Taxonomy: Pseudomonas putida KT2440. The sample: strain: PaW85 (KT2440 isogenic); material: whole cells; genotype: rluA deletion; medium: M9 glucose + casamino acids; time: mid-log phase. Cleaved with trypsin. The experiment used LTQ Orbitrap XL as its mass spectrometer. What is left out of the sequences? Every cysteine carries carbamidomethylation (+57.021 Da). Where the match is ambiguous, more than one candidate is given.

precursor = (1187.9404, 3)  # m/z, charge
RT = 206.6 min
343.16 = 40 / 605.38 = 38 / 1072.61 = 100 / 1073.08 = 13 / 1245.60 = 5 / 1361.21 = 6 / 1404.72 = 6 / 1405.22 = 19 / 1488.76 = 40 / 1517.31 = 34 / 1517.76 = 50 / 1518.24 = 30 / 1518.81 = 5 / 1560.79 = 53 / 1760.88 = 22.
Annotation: 605.38 [y5] | 1072.61 [y10] | 1518.81 [y14] | 1073.08 [y20++] | 1361.21 [y25++] | 1404.72 [y26++] | 1488.76 [y28++] | 1560.79 [y30++] | 343.16 [b3] | 1245.60 [b24++]
Shortlist:
- LDNVSGPASTLMACPDGKKTEAFVPVVGDGFLLR - 0.90
PTMs: only the fixed ones; Chemical formula: C157H253N41O49S2; Monoisotopic mass: 3560.8007 Da; Mass error: -0.4 ppm; Neutral mass: 3560.799 Da; Order not shown by the fragments: L1-N3, S5-G6, P7-A8, T10-C14, P15-T20, E21-V24, P25-D29, G30-R34